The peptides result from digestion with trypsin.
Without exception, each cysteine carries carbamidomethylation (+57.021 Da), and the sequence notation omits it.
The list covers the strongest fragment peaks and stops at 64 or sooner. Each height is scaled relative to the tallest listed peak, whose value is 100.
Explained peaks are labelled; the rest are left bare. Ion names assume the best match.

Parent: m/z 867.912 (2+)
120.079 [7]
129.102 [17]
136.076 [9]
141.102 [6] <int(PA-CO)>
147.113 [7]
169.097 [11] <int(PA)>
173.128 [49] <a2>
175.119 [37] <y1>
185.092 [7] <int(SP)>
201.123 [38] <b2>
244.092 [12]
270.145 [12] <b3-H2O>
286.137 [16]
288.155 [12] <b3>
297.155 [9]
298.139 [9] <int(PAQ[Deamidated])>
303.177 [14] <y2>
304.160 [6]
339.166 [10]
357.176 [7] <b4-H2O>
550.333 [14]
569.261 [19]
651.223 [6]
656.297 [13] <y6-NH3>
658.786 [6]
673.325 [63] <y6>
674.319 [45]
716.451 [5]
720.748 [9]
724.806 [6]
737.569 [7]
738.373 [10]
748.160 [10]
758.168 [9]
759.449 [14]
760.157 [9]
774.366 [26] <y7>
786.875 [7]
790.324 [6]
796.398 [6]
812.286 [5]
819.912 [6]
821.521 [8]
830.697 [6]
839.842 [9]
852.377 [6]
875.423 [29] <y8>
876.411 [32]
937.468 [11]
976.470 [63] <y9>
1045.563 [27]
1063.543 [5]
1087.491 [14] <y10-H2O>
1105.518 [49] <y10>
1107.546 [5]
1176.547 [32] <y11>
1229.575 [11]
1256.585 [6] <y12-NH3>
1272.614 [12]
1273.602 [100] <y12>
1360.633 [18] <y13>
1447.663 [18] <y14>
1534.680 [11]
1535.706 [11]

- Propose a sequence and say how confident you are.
  SISSSPAQ[Deamidated]TTTPSGEQR, confident, 99%

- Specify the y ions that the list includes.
  y1, y2, y6, y7, y8, y9, y10, y11, y12, y13 and y14.